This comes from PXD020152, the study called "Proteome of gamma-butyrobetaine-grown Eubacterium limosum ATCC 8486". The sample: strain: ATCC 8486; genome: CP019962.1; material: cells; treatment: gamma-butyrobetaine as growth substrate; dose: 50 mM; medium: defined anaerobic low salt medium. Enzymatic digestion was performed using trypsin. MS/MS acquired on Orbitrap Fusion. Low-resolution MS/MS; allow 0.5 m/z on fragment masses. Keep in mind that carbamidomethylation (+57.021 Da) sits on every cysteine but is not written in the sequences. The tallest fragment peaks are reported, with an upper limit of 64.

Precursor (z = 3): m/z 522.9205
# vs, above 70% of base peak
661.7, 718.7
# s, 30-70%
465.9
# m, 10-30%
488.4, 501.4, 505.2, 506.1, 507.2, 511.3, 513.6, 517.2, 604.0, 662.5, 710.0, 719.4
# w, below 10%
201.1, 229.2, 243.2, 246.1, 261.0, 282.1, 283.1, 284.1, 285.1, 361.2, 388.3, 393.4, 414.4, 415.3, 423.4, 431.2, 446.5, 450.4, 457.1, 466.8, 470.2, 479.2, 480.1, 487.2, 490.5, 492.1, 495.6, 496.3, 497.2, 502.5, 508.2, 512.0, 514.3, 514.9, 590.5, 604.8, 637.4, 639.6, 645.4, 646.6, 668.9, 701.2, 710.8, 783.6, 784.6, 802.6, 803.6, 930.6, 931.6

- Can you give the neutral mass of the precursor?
  It comes to 1565.740 Da, via (m/z − 1.00728) × 3.

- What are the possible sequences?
  MNDYIPSDKDLQK, probability 0.99

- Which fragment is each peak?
  246.1 (b2) | 361.2 (b3) | 388.3 (y3) | 465.9 (y8(2+)) | 506.1 (b4-H2O) | 513.6 (y9-H2O(2+)) | 517.2 (precursor-H2O(3+)) | 604.0 (y10(2+)) | 637.4 (b5) | 661.7 (y11(2+)) | 718.7 (y12(2+)) | 930.6 (y8) | 931.6 (y8 M+1)

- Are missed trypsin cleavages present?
  It contains 1, located after K9.